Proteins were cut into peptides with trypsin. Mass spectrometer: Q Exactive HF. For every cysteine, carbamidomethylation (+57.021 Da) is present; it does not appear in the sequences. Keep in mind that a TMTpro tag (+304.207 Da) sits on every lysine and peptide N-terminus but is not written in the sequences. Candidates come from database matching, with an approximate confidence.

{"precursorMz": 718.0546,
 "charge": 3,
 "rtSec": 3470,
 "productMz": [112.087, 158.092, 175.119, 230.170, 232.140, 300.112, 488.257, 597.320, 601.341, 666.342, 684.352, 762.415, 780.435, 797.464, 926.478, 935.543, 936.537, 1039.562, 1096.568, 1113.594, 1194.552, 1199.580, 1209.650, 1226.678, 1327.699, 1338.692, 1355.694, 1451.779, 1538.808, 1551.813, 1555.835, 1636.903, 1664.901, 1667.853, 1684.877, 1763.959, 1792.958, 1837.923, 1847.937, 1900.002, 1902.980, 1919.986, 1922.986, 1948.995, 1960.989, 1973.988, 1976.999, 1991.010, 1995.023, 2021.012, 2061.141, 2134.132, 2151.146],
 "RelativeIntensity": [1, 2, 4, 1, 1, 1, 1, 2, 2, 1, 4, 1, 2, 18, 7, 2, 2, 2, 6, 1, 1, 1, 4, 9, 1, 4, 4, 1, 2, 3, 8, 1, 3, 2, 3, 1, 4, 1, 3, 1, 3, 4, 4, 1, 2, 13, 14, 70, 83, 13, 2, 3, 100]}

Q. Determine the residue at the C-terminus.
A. That is arginine (R).

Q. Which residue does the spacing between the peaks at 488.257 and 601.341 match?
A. The peaks are 113.084 apart, matching leucine or isoleucine (L/I) with residue mass 113.084.

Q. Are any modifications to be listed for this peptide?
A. No modifications to list.

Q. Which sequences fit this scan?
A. YESLELCRPVLQQGR, 0.99

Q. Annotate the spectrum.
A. {"797.464": "y7+", "1226.678": "y10+", "1555.835": "y13+", "926.478": "b5+", "1096.568": "y9-NH3+", "175.119": "y1+", "1792.958": "b12+", "1209.650": "y10-NH3+", "1355.694": "b8+", "684.352": "b3+", "1664.901": "b11+", "1684.877": "y14+", "1551.813": "b10+", "936.537": "y8-NH3+", "601.341": "y5+", "1538.808": "y13-NH3+", "1039.562": "b6+", "597.320": "b2+", "1667.853": "y14-NH3+", "780.435": "y7-NH3+", "158.092": "y1-NH3+", "112.087": "Imm-R-NH3", "488.257": "y4+", "1327.699": "a8+", "1451.779": "y12-NH3+", "1636.903": "a11+", "1113.594": "y9+", "666.342": "b3-H2O+", "232.140": "y2+"}

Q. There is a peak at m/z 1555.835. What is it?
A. Peak at m/z 1555.835, assigned y13+: the last 13 residues (SLELCRPVLQQGR), charge 1+.

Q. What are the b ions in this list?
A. b2, b3, b5, b6, b8, b10, b11 and b12.

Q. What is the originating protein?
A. Clathrin heavy chain 1 (Cltc, P11442), residues 430 to 444.